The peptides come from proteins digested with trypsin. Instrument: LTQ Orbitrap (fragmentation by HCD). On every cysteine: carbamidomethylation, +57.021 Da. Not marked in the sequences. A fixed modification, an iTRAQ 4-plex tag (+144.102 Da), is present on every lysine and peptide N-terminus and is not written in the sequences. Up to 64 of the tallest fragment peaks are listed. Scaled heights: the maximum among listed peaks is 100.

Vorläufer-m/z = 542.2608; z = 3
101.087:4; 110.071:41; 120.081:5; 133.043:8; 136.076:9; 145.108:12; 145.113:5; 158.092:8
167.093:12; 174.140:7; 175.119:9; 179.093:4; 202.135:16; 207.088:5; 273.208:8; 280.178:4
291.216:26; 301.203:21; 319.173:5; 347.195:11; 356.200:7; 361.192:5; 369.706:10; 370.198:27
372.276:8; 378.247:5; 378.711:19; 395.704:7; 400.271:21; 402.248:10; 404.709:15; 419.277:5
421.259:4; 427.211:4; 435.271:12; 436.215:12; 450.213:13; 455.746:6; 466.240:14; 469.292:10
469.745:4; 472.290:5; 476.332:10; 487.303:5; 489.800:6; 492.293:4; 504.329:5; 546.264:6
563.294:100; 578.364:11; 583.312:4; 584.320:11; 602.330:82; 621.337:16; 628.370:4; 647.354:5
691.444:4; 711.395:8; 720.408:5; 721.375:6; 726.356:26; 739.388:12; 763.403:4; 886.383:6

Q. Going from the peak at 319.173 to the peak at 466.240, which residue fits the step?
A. Here the gap is 147.067, a match for phenylalanine (F) with its residue mass of 147.068.

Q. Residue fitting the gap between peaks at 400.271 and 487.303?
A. Subtraction gives 87.032, which matches the residue mass of serine (S) (87.032).

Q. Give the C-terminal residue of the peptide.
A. R = arginine.

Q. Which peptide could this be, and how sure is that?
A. GVVSDHCYPFSGR
Confidence: 99%

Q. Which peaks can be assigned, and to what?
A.
- 175.119: y1
- 319.173: y3
- 466.240: y4
- 563.294: y5
- 726.356: y6
- 886.383: y7
- 301.203: b2
- 400.271: b3
- 487.303: b4
- 602.330: b5
- 739.388: b6
- 370.198: b6++
- 450.213: b7++
- 158.092: y1-NH3
- 546.264: y5-NH3
- 469.292: b4-H2O
- 584.320: b5-H2O
- 721.375: b6-H2O
- 361.192: b6-H2O++
- 273.208: a2
- 372.276: a3
- 711.395: a6
- 110.071: immonium H
- 120.081: immonium F
- 133.043: immonium C(cam)
- 136.076: immonium Y
- 145.108: tag ion

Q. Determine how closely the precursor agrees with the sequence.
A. The calculated m/z is 542.2601, so the error is +1.2 ppm.